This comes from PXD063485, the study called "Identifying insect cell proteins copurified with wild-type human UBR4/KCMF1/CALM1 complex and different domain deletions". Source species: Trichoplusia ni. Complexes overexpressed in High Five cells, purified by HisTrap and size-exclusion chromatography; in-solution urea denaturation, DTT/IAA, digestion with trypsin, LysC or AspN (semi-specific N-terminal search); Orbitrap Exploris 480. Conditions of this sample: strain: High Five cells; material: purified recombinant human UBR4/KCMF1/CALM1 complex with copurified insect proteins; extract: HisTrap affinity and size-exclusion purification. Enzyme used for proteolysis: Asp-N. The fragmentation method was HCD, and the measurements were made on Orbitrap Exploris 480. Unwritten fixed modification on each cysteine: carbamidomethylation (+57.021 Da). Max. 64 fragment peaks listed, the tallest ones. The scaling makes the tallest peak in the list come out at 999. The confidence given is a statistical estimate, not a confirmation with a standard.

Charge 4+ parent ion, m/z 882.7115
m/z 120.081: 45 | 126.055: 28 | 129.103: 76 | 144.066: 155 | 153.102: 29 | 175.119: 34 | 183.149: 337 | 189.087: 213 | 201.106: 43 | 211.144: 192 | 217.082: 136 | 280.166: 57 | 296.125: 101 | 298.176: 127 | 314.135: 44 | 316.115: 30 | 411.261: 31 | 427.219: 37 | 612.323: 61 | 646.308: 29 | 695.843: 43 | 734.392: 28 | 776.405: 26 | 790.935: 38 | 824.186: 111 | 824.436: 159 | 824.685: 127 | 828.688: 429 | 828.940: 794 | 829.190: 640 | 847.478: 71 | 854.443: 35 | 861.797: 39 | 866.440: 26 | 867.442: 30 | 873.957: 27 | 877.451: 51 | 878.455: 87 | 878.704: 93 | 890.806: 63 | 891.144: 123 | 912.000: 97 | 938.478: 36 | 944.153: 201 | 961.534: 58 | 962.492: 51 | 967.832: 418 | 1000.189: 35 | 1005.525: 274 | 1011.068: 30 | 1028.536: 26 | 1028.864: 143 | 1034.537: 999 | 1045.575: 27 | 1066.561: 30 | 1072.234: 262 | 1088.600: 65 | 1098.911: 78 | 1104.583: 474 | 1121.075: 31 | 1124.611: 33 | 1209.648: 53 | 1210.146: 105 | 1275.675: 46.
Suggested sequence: DTPLSLACSGGRYEVVELILSRGANKEHRNVS [fairly high]
Monoisotopic mass: 3526.7951 Da | Mass error: +6.2 ppm | Intensity explained: 78% | Cleavages seen: 15 of 31 | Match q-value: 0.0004 | Protein match: Ankyrin repeat domain-containing protein 17 isoform X1 (LOC113496677, A0A7E5VUF2) | Organism: Trichoplusia ni | Stretches of unproven order: D1-T2, G10-E14, L20-E27, H28-S32
Ions assigned: 183.149 = PL-CO internal, 189.087 = a2, 211.144 = PL internal, 217.082 = b2, 280.166 = PLS-H2O internal, 296.125 = b3-H2O, 298.176 = PLS internal, 314.135 = b3, 411.261 = PLSL internal, 427.219 = b4, 612.323 = y5, 734.392 = y13++, 790.935 = y14++, 828.688 = y30++++, 828.940 = y30++++ M+1, 829.190 = y30++++ M+2, 847.478 = y15++, 861.797 = y23+++, 878.455 = precursor-NH3++++, 878.704 = precursor-NH3++++ M+1, 890.806 = y24+++, 891.144 = y24+++ M+1, 912.000 = y16++, 944.153 = y25+++, 961.534 = y17++, 967.832 = y26+++, 1005.525 = y27+++, 1011.068 = y18++, 1034.537 = y28+++, 1072.234 = y29+++, 1104.583 = y30+++